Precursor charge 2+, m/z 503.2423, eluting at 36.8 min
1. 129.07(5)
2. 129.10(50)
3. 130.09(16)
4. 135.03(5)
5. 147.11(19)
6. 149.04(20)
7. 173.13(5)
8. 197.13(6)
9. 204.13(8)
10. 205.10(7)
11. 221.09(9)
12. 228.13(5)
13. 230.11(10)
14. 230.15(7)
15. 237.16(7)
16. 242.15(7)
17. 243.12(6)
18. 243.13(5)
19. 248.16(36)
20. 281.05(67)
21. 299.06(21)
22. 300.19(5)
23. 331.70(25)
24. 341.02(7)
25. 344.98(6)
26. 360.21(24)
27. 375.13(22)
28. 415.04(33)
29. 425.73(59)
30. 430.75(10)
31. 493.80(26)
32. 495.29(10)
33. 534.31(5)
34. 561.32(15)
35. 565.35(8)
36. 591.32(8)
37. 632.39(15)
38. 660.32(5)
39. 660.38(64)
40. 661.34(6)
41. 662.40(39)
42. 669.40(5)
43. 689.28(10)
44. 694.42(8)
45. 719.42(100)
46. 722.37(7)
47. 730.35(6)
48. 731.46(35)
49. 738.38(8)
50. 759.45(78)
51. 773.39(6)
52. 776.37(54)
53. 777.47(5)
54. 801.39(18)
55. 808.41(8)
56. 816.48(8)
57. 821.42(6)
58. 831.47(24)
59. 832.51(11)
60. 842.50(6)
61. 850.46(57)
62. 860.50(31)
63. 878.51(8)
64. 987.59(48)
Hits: {"TQDGRTAAW": "90%"}
Modified residues: none | Elemental formula: C42H64N14O15 | Calculated mass: 1004.4676 Da | Precursor mass error: +2.5 ppm | Explained intensity: 8% | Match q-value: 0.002 | From protein: Methionine aminopeptidase 2 (METAP2, P50579) | Residues: 140-148 | Organism: Homo sapiens | Precursor neutral mass: 1004.470 Da | Order not shown by the fragments: T1-Q2, G4-A7
Peaks accounted for:
  205.10 y1
  230.11 b2
  661.34 y6
  730.35 b7
  773.39 a8
  776.37 y7
  801.39 b8
Probable second peptide in the scan: GVMGPYVRK/2 at m/z 503.78, with y1 147.11, y4 565.35, y5 662.40, y6 719.42, y7 850.46

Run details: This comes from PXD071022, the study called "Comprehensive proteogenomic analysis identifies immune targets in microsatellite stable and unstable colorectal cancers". The sample derives from Homo sapiens. Sample conditions: material: primary tumor tissue (colon); clinical group: gastrointestinal stromal tumor; extract: HLA class I peptides (W6/32 immunoprecipitation). Peptides analyzed as is, no protease digest. Run on Orbitrap Ascend.